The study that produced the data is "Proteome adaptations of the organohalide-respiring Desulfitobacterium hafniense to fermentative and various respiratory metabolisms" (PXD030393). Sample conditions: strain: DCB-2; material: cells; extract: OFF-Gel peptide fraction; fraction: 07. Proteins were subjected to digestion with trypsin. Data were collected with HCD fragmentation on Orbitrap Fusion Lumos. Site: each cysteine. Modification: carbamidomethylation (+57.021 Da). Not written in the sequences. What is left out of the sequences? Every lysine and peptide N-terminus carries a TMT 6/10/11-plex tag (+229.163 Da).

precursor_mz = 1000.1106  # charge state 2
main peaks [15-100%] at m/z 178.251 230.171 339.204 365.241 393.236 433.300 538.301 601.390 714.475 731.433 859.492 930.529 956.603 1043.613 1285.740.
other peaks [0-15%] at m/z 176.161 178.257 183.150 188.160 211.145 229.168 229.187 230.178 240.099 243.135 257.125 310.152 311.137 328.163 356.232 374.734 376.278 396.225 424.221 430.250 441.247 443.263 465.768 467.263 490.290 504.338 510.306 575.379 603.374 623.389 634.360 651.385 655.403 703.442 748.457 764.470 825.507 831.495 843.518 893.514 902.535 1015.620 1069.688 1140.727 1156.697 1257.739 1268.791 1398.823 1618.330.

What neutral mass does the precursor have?
Multiplying (m/z − 1.00728) by 2 gives a neutral mass of 1998.207 Da.

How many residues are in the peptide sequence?
Number of residues: 14.

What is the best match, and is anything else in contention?
YPIQQAILEIPAGK (very high)

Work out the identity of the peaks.
internal PI-CO (183.150); internal PI (211.145); cleaved tag (230.171); internal LE (243.135); internal QQ (257.125); internal QQA (328.163); internal PIQ (339.204); a1 (365.241); y1 (376.278); b1 (393.236); y2 (433.300); internal IQQA (441.247); internal PIQQ (467.263); b2 (490.290); y3 (504.338); internal PIQQA (538.301); a3 (575.379); y4 (601.390); b3 (603.374); internal PIQQAI (651.385); a4 (703.442); y5 (714.475); b4 (731.433); y6-H2O (825.507); a5 (831.495); y6 (843.518); b5 (859.492); a6 (902.535); b6 (930.529); y7 (956.603); a7 (1015.620); b7 (1043.613); y8 (1069.688); y9 (1140.727); b8 (1156.697); y10 (1268.791); b9 (1285.740); b10 (1398.823)